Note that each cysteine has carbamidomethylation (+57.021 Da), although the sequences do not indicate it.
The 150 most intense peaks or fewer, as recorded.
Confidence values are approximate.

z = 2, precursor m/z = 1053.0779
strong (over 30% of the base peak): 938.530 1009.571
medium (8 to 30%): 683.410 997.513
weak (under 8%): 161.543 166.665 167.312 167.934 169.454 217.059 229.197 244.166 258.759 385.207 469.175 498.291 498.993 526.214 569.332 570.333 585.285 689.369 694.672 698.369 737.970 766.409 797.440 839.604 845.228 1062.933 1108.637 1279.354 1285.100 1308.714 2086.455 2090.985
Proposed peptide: GVIDLAEVEAVAPGTPTIGAPK
Estimated probability: 0.90
Lower-ranked matches: n/a
Formula: C94H157N23O31; Calculated mass: 2104.1416 Da; Mass error: -0.2 ppm; Cleavages seen: 10 of 21; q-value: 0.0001; From protein: Myotubularin-related protein 5 (Sbf1, Q6ZPE2); Organism: Mus musculus; Residues the ladder does not order: G1-D4, E9-A10, P13-T15, P16-A20, P21-K22
Peak annotations: 938.530 (y10) | 1009.571 (y11) | 683.410 (y7) | 997.513 (b10) | 1108.637 (y12) | 797.440 (b8) | 1308.714 (y14) | 698.369 (b7) | 569.332 (b6) | 385.207 (b4) | 498.291 (b5) | 244.166 (y2)

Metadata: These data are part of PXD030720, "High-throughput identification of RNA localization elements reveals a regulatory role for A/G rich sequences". The biological material was derived from Mus musculus. The sample: material: RNA pull-down eluate from differentiated neuronal cell lysate; extract: desthiobiotinylated RNA affinity purification. The digesting enzyme was trypsin. Instrument of acquisition: Q Exactive HF. Note that fragments of known charge are reported as if singly charged.